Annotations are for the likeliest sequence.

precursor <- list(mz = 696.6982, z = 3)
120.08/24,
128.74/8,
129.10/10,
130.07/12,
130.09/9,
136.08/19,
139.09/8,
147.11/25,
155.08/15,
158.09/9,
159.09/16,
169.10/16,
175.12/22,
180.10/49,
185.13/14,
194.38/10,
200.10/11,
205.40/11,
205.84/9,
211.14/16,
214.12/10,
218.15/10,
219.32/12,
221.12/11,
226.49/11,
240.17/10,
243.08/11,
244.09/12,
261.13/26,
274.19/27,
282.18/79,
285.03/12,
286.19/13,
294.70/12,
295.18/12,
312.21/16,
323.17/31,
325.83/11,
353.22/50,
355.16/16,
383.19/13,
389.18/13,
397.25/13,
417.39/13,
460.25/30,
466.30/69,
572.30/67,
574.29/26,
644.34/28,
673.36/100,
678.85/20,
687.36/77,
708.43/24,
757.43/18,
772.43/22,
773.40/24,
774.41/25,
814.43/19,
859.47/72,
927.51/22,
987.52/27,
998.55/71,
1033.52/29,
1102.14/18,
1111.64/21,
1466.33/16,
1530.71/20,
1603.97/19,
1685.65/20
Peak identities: y1 175.12, y2 274.19, y4 460.25, y5 574.29, y6 673.36, y7 772.43, y8 859.47, y9 987.52, b2 261.13, b6 644.34, b7 757.43, y1-17 158.09, int(M[Oxidation]LQ) 389.18
Putative peptide: LM[Oxidation]LQAAIDQTQSVVNGEVR, 0.98
Modified residues: oxidation on M2
Theoretical neutral mass: 2087.0681 Da
Precursor mass error: +2.2 ppm
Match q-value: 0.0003
Neutral mass: 2087.073 Da
Order not shown by the fragments: L1-M2, L3-A6, D8-T10, G16-E17
Likely also present: LPALAIEIPEQAK, 2+, precursor 696.91. Ions: y1 147.11, b2 211.14, y2 218.15, b3 282.18, b5 466.30, y5 572.30, b7 708.43, y7 814.43, y8 927.51, y9 998.55, y10 1111.64

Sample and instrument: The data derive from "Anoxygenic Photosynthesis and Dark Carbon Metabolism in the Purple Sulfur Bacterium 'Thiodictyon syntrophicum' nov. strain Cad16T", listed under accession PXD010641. Biological source: Candidatus Thiodictyon syntrophicum str. Cad16. Conditions of this sample: strain: Cad16T; genome: GCA_002813775.1; material: cells from in situ dialysis bag culture; medium: autotrophic Pfennig's medium II; setting: Lake Cadagno chemocline, in situ. Digestion: trypsin. Spectra from Q Exactive, fragmentation method HCD.